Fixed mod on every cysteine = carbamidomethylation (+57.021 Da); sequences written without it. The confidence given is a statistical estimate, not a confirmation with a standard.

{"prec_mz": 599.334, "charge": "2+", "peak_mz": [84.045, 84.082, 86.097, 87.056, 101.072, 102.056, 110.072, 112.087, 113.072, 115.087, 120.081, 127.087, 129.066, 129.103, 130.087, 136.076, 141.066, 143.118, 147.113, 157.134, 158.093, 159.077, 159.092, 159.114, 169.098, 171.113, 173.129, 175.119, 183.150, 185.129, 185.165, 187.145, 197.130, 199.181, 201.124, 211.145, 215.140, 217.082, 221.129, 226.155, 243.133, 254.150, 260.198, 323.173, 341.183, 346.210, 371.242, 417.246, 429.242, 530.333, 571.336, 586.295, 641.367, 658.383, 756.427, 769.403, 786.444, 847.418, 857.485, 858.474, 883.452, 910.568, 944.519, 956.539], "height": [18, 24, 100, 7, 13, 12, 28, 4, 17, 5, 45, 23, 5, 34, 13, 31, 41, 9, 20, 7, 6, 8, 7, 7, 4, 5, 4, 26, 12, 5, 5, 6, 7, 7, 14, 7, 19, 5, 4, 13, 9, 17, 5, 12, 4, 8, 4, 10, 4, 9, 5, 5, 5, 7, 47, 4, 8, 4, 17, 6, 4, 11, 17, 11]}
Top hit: (carb)-PLSAQQLAAQK 85%
PTMs: carbamylation on the N-terminus
Explained intensity: 48%
Cleavages seen: 9 of 10
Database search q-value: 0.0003
Observed mass: 1196.653 Da
Interpreted peaks: 147.11 y(1) +K, 346.21 y(3) +AQ, 417.25 y(4) +A, 530.33 y(5) +L, 658.38 y(6) +Q, 786.44 y(7) +Q, 857.49 y(8) +A, 429.24 y(8)^2+, 944.52 y(9) +S, 141.07 b(1) +(carb)-P, 254.15 b(2) +L, 341.18 b(3) +S, 129.10 y(1)-H2O, 130.09 y(1)-NH3, 641.37 y(6)-NH3, 323.17 b(3)-H2O, 113.07 a(1), 226.16 a(2), 84.05 imm Q-NH3, 84.08 imm K-NH3, 86.10 imm L/I, 101.07 imm Q

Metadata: Biological source: Enterobacter cloacae. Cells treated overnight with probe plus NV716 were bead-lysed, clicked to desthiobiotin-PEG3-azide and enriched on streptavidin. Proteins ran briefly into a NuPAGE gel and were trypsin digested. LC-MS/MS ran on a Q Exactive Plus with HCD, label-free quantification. The protease used was trypsin. Spectra were acquired on Q Exactive Plus. Multiply charged fragments may be listed at their singly charged m/z, since the data were charge-deconvoluted.